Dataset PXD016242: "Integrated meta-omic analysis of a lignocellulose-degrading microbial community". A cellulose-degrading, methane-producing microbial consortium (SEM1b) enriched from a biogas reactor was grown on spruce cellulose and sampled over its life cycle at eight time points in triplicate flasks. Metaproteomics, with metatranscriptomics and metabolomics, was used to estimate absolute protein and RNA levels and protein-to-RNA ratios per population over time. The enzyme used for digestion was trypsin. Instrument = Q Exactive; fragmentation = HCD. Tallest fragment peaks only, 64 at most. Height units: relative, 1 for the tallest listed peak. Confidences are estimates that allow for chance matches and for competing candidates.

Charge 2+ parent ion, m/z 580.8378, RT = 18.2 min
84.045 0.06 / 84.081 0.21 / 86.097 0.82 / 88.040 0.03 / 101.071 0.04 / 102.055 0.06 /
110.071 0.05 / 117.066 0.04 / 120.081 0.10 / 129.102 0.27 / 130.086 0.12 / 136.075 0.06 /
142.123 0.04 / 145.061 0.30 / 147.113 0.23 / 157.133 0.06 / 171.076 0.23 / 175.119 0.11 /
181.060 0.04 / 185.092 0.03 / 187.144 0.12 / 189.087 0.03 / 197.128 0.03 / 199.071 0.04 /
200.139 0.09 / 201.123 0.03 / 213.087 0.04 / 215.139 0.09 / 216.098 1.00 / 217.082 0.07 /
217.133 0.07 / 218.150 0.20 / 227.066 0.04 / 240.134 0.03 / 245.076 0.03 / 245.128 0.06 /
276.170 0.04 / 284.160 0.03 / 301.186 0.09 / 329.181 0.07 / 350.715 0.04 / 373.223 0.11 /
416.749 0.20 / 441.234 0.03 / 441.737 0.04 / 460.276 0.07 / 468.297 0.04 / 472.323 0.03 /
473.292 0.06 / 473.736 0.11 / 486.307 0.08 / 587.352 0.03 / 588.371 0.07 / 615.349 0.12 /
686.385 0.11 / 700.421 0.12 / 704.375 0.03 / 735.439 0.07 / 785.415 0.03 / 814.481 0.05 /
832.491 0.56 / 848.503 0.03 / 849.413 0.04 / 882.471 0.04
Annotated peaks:
84.045,immonium E-H2O
84.081,immonium K-NH3
86.097,immonium L/I
102.055,immonium E
117.066,a2
120.081,immonium F
129.102,y1-H2O
130.086,y1-NH3
145.061,b2
147.113,y1
200.139,y2-H2O
201.123,y2-NH3
216.098,b3
217.133,int(PF-CO)
218.150,y2
245.128,int(PF)
276.170,int(FK)
301.186,a4
329.181,b4
373.223,int(PFK)
416.749,y7^2
460.276,y4
473.292,y8^2
486.307,int(LPFK)
588.371,y5
615.349,int(PFKLE)
686.385,int(PFKLEA)
735.439,y6
814.481,b8
832.491,y7
Peptide call: SGALPFKLEAK
Certainty: 99%
Modifications: none; Molecular formula: C54H89N13O15; Theoretical neutral mass: 1159.6601 Da; Intensity explained: 74%; Backbone bonds with an ion: 9 of 10; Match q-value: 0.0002; From protein: Protein translocase subunit SecD (secD, A3DDV9); Residues whose order the peaks leave open: S1-G2